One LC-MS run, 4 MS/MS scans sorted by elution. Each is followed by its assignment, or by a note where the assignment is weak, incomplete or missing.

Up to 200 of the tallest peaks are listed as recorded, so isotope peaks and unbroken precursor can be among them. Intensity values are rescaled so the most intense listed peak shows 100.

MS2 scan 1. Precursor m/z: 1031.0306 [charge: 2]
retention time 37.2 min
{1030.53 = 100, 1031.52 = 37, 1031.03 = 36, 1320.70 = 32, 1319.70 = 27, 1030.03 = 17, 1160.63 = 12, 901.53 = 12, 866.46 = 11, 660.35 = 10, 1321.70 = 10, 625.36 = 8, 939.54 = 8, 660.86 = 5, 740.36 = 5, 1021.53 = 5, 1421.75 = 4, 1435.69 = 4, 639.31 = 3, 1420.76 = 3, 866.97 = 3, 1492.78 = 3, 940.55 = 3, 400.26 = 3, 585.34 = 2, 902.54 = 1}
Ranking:
#1 AEQPAAATPPADQPAKDKPR at M+2 (60%)
Peak assignments: 400.26 (y(3)), 639.31 (b(7)), 660.35 (y(12)^2), 660.86 (y(12)^2 isotope), 740.36 (b(8)), 939.54 (y(8)), 940.55 (y(8) isotope), 1021.53 (parent-NH3^2), 1030.03 (parent^2), 1030.53 (parent^2 isotope), 1031.03 (parent^2 2nd isotope), 1319.70 (y(12)), 1320.70 (y(12) isotope), 1321.70 (y(12) 2nd isotope), 1420.76 (y(13)), 1421.75 (y(13) isotope)

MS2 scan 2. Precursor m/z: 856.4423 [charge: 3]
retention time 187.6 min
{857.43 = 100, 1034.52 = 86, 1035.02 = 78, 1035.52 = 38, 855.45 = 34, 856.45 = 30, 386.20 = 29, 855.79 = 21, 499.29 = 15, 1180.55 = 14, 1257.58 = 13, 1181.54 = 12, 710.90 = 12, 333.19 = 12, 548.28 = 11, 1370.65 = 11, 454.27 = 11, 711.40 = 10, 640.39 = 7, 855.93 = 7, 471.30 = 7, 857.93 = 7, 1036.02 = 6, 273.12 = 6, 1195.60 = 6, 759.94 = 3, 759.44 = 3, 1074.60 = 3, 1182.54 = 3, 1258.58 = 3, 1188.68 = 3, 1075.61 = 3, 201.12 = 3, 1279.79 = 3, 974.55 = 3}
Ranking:
#1 LSANIPTIASVELHDEQVTPFER at M+1 (90%)
Peak assignments: 201.12 (b(2)), 273.12 (internal SAN), 386.20 (b(4)), 471.30 (a(5)), 499.29 (b(5)), 548.28 (y(4)), 1034.52 (y(18)^2), 1035.02 (y(18)^2 isotope), 1035.52 (y(18)^2 2nd isotope), 1036.02 (y(18)^2 3rd isotope), 1257.58 (y(10)), 1258.58 (y(10) isotope)

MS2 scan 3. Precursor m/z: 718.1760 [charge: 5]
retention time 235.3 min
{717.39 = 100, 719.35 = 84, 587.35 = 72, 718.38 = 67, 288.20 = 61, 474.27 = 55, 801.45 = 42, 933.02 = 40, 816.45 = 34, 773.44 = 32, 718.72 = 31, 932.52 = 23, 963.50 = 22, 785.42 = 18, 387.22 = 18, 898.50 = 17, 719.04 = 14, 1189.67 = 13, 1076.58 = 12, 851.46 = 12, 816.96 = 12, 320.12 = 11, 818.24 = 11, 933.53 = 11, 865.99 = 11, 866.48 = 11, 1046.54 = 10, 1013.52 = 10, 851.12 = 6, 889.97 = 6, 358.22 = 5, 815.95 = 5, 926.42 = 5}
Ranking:
#1 EAVRESLLDEQEGADVLMVKPAGAYLDVIADIR at M+1 (90%)
Peak assignments: 288.20 (y(2)), 474.27 (y(4)), 587.35 (y(5)), 785.42 (b(7)), 801.45 (y(7)), 866.48 (y(16)^2), 898.50 (b(8)), 1013.52 (b(9))

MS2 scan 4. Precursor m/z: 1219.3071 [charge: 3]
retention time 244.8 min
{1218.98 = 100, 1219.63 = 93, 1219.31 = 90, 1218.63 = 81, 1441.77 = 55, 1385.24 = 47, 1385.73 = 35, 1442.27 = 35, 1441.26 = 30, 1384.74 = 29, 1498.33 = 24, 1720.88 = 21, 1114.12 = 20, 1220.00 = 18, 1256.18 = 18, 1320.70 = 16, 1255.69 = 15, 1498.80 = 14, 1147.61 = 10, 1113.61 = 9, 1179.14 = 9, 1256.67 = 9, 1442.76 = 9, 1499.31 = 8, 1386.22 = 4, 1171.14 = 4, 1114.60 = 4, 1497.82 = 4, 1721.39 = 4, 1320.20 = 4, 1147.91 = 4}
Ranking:
#1 TLGSDWLIEEGLNPGDRLITEGLQYVRPGVEVK at M+2 (55%)
Peak assignments: 1113.61 (y(20)^2), 1114.12 (y(20)^2 isotope), 1218.63 (parent^3), 1218.98 (parent^3 isotope), 1219.31 (parent^3 2nd isotope), 1255.69 (y(23)^2), 1256.18 (y(23)^2 isotope), 1320.20 (y(24)^2), 1320.70 (y(24)^2 isotope), 1384.74 (y(25)^2), 1385.24 (y(25)^2 isotope), 1385.73 (y(25)^2 2nd isotope), 1386.22 (y(25)^2 3rd isotope), 1441.26 (y(26)^2), 1441.77 (y(26)^2 isotope), 1442.27 (y(26)^2 2nd isotope), 1442.76 (y(26)^2 3rd isotope), 1497.82 (y(27)^2), 1498.33 (y(27)^2 isotope)

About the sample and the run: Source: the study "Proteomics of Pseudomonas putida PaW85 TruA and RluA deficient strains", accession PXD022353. organism=Pseudomonas putida KT2440. The study asks how loss of the tRNA pseudouridine synthases TruA or RluA changes the proteome of Pseudomonas putida, in relation to an elevated mutation frequency. Wild-type, truA deletion and rluA deletion strains were grown in three independent cultures each to mid-log phase and compared by label-free whole-cell proteomics. Protease used: trypsin. Acquired on LTQ Orbitrap XL.